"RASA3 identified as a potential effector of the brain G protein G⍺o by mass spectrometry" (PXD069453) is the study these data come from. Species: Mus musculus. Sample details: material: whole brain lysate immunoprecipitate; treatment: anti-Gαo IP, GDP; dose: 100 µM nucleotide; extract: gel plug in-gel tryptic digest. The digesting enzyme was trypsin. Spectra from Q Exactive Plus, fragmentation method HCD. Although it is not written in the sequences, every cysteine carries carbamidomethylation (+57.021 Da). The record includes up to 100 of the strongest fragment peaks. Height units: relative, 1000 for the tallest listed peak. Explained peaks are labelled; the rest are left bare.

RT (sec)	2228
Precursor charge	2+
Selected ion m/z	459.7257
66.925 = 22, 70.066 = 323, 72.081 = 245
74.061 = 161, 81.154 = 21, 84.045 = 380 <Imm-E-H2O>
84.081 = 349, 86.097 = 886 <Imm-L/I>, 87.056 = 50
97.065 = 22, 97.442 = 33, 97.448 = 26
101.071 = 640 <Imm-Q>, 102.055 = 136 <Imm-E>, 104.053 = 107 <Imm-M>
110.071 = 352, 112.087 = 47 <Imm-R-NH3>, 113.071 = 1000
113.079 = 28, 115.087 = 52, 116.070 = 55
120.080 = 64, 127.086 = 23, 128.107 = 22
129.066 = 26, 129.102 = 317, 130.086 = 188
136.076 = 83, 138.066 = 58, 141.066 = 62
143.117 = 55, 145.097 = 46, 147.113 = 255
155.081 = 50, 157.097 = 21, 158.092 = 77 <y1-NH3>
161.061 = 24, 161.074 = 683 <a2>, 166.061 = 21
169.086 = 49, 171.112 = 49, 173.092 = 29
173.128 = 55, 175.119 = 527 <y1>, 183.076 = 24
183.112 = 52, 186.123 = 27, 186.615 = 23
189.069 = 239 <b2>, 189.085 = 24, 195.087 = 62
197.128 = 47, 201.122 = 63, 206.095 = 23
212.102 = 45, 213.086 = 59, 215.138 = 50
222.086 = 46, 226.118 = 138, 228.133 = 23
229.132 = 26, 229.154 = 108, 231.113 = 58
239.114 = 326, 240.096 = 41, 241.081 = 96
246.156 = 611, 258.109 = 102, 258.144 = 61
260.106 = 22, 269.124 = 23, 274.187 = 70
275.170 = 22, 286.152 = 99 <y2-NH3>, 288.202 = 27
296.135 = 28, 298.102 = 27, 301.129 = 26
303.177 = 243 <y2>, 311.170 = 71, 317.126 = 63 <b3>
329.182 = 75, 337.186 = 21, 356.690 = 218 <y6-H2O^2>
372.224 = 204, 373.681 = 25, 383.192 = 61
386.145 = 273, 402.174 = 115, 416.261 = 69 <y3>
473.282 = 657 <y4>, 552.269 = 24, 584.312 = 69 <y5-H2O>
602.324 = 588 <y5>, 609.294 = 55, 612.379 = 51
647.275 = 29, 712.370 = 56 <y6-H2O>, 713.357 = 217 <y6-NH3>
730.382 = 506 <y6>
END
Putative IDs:
- GMQEGLQR (99%)
PTMs: none
Species: Mus musculus